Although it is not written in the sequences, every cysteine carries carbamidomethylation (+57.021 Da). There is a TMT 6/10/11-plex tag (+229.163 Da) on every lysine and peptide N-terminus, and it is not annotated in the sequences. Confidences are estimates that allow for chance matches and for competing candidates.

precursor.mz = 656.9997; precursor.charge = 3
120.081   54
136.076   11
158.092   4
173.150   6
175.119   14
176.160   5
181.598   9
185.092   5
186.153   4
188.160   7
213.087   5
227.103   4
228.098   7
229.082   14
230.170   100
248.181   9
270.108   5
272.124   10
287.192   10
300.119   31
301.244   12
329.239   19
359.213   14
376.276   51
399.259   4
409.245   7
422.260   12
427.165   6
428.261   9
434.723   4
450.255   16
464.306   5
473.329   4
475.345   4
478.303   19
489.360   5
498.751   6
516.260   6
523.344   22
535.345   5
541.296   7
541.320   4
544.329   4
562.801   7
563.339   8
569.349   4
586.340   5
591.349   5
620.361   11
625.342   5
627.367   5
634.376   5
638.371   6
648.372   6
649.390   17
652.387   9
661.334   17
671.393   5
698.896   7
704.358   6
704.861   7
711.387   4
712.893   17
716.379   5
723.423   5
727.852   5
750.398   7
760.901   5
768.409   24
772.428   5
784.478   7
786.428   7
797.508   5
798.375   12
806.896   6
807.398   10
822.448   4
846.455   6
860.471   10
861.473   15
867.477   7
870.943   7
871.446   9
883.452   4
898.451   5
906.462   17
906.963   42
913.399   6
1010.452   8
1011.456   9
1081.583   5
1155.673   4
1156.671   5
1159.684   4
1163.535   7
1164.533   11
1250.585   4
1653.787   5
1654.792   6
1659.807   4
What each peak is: {"175.119": "y1 +R", "798.375": "y8", "913.399": "y9 +D", "1010.452": "y10 +P", "359.213": "b1 +E", "569.349": "b3 +PL", "860.471": "b6 +SFG", "158.092": "y1-NH3", "638.371": "b4-H2O", "120.081": "immonium F", "230.170": "tag ion", "1011.456": "y10 iso1"}
Peptide: EPLSFGVPDGSTGFSSR
Estimated probability: 0.90
PTMs: only the fixed ones; Monoisotopic mass: 1967.9792 Da; Explained intensity: 23%; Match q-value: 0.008; From protein: Receptor-binding cancer antigen expressed on SiSo cells (Ebag9, Q5PQP2); Position in protein: 114-130; Neutral mass: 1967.977 Da; Residues whose order the peaks leave open: P2-L3, S4-G6, G10-S16

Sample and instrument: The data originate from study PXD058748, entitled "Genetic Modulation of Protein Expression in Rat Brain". The sample under study is from Rattus norvegicus. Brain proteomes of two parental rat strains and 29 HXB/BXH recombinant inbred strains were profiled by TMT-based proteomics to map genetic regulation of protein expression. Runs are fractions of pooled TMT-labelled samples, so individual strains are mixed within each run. Sample conditions: material: whole brain. The proteins were cleaved with trypsin. The instrument was Orbitrap Fusion, and the fragmentation method was HCD.